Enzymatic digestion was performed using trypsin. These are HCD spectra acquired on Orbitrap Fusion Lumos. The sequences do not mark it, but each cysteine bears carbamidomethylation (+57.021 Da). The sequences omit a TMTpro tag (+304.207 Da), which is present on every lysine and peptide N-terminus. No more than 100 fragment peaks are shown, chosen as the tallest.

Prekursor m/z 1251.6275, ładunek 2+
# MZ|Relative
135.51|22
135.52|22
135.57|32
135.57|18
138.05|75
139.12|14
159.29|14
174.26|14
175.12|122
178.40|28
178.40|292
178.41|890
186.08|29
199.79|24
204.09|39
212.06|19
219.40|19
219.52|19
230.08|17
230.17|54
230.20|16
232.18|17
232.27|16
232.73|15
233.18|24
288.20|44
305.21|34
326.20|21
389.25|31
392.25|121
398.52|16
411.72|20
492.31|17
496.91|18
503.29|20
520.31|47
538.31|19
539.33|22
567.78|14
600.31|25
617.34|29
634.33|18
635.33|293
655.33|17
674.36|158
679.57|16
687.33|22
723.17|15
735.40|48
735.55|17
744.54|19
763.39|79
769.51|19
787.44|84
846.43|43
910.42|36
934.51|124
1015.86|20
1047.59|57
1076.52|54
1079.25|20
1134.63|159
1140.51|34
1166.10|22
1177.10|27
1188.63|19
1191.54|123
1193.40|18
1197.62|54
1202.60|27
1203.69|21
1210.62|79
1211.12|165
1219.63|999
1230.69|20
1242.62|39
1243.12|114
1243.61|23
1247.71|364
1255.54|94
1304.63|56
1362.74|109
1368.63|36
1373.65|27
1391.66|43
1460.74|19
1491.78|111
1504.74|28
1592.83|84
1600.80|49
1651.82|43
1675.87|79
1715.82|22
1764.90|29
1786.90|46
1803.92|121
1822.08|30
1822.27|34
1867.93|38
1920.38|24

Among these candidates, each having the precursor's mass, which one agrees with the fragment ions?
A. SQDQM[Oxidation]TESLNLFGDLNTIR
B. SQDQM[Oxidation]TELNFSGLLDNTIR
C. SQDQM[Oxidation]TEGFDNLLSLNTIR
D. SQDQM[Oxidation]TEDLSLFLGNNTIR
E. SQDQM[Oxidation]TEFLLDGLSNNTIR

SQDQM[Oxidation]TEDLSLFLGNNTIR, labeled D. Matches (b and y ions) = 14 for A, 14 for B, 14 for C, 24 for D and 15 for E.

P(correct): 99%
Peak labels:
y(1)	175.12
y(2)	288.20
intact tag	305.21
y(3)	389.25
b(1)	392.25
a(2)	492.31
y(4)	503.29
b(2)	520.31
y(5)-NH3	600.31
y(5)	617.34
b(3)	635.33
y(6)	674.36
a(4)	735.40
b(4)	763.39
y(7)	787.44
b(5)-CH4SO	846.43
b(5)	910.42
y(8)	934.51
y(9)	1047.59
b(7)-CH4SO	1076.52
y(10)	1134.63
b(7)	1140.51
b(8)-CH4SO	1191.54
prec-CH4SO++	1219.63
y(11)-NH3	1230.69
prec-H2O++	1242.62
prec-NH3++	1243.12
y(11)	1247.71
b(8)	1255.54
b(9)-CH4SO	1304.63
y(12)	1362.74
b(9)	1368.63
b(10)-CH4SO	1391.66
y(13)	1491.78
b(11)-CH4SO	1504.74
y(14)	1592.83
b(12)-CH4SO	1651.82
y(15)-CH4SO	1675.87
b(12)	1715.82
b(13)-CH4SO	1764.90
y(16)-CH4SO	1803.92
y(16)	1867.93